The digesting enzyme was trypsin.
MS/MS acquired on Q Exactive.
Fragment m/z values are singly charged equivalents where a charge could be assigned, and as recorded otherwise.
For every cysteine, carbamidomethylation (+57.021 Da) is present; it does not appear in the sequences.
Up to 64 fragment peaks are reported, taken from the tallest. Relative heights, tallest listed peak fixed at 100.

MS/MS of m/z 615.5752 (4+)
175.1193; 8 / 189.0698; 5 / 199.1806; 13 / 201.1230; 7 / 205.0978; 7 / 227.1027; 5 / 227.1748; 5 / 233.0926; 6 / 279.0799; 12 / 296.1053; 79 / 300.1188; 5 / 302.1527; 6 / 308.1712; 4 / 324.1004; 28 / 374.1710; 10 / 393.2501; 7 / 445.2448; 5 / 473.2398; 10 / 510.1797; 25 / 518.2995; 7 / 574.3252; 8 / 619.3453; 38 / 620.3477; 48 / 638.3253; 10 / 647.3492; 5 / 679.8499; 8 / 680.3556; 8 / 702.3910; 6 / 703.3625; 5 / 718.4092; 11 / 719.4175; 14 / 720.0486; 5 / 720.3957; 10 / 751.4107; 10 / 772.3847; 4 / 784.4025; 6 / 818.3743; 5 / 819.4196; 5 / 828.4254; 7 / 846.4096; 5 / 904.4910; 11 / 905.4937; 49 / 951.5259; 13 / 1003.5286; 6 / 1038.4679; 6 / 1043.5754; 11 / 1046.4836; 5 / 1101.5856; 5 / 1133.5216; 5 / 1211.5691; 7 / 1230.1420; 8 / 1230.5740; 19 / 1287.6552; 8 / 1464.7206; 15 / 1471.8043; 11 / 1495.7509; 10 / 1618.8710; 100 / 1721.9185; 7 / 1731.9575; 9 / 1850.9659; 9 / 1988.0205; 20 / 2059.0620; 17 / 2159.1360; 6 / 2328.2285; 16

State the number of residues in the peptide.
The peptide is 21 residues long.

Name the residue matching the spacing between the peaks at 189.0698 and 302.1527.
The difference is 113.0829, which corresponds to leucine or isoleucine (L/I), residue mass 113.0841.

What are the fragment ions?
{"y4": 518.2995, "y5": 647.3492, "y6": 784.4025, "y10": 1287.6552, "y11^2": 679.8499, "y12": 1495.7509, "y14": 1721.9185, "y15": 1850.9659, "y16": 1988.0205, "y17": 2059.0620, "y18^3": 720.0486, "y20": 2328.2285, "b2": 189.0698, "b3": 302.1527, "b10": 1101.5856, "p^2": 1230.1420, "y11^2 isotope": 680.3556}

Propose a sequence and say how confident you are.
MGIVAHEILHALGFWHEQSRK
Posterior probability: 0.99